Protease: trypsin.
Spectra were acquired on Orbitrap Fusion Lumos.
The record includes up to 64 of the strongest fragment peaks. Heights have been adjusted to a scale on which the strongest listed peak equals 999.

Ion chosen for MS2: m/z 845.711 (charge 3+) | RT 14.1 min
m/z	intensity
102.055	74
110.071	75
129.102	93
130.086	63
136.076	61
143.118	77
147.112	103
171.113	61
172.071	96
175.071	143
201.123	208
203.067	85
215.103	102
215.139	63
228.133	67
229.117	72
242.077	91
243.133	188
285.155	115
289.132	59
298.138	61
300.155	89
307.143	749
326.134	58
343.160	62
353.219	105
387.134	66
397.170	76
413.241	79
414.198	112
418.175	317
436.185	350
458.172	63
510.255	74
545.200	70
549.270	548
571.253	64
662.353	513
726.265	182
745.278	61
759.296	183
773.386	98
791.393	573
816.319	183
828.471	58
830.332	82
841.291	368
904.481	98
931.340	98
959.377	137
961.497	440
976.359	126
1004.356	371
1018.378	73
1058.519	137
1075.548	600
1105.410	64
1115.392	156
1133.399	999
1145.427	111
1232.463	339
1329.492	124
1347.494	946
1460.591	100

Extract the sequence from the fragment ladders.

The precursor m/z of 845.711 at charge 3+ translates to a neutral mass of 2534.111 Da.

y ladder from the C-terminus, baseline water + proton = 19.018:
y1 147.112: +128.094 = K
y2 307.143: +160.031 = C(+57.02)
y3 436.185: +129.042 = E
y4 549.270: +113.085 = L/I
y5 662.353: +113.083 = L/I
y6 791.393: +129.040 = E
y7 904.481: +113.088 = L/I
y8 961.497: +57.016 = G
y9 1075.548: +114.051 = N
Going from the last y ion to the whole peptide (MH+): 1459.57 = a gap, left open

b series, read from the N-terminus, starting from a proton (1.007):
b2 203.067: +202.060 = a gap consistent with A + M, or D + S
b ion 726.265: +523.198 = a gap, left open
b ion 841.291: +115.026 = D
b ion 1004.356: +163.065 = Y
b ion 1133.399: +129.043 = E
b ion 1232.463: +99.064 = V
b ion 1347.494: +115.031 = D
b ion 1460.591: +113.097 = L/I

These steps get as far as [202.060][523.198]DYEVDLNGLELLEC(cam)K, leaving the gaps open. Mass does not tell L from I, so L stands for either.

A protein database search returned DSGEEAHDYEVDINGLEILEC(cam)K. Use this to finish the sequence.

- DS: calculated 202.059, observed 202.060
- GEEAH: calculated 523.203, observed 523.198
The peptide's calculated mass is 2534.112 Da.

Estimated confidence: firm, 99%
Ion assignments: 1133.399: b10, 1347.494: b12, 307.143: y2, 1075.548: y9, 791.393: y6, 549.270: y4, 662.353: y5, 961.497: y8, 1004.356: b9, 841.291: b8, 436.185: y3, 1232.463: b11, 418.175: y3-H2O, 201.123: EV-CO internal, 243.133: LE internal, 816.319: b15 2+, 726.265: b7, 1115.392: b10-H2O, 175.071: a2, 1058.519: y9-NH3, 976.359: a9, 1329.492: b12-H2O, 285.155: ING internal, 414.198: NGLE internal, 147.112: y1, 215.103: VD internal, 1460.591: b13, 904.481: y7, 773.386: y6-H2O, 172.071: NG internal, 129.102: y1-H2O, 242.077: b3-H2O, 300.155: GLE internal, 203.067: b2, 413.241: GLEI internal, 143.118: GL-CO internal, 110.071: imm(H), 102.055: imm(E), 229.117: EV internal, 545.200: HDYE internal, 228.133: IN internal, 1105.410: a10, 215.139: LE-CO internal, 130.086: y1-NH3, 343.160: DIN internal, 136.076: imm(Y), 171.113: GL internal, 289.132: y2-H2O